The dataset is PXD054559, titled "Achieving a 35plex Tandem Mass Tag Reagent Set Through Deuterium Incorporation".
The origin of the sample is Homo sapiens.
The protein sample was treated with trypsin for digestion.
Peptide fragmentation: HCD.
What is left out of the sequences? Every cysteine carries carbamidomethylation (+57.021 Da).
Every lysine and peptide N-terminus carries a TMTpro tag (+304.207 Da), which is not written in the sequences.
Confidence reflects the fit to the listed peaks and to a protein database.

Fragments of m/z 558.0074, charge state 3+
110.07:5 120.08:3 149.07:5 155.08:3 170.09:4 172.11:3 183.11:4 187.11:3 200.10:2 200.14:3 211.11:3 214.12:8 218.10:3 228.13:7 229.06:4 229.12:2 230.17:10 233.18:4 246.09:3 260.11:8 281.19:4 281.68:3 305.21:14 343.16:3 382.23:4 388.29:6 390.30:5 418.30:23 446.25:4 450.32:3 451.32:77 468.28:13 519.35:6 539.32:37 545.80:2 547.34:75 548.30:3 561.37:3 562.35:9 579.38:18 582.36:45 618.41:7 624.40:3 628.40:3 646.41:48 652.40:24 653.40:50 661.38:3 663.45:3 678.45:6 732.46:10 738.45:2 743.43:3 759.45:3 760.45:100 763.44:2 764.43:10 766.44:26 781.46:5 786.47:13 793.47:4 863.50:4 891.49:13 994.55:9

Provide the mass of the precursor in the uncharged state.
Taking the proton mass 1.00728 off the m/z and then multiplying by 3 gives 1671.000 Da.

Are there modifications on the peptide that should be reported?
No modification to report.

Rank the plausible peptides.
YAINLDVQK
Conf.: 0.90

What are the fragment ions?
281.68: y2-NH3++
305.21: intact tag
343.16: internal-NLD
451.32: y1
468.28: b1
539.32: b2
561.37: y2-H2O
562.35: y2-NH3
579.38: y2
624.40: a3
652.40: b3
678.45: y3
738.45: a4
766.44: b4
793.47: y4
994.55: b6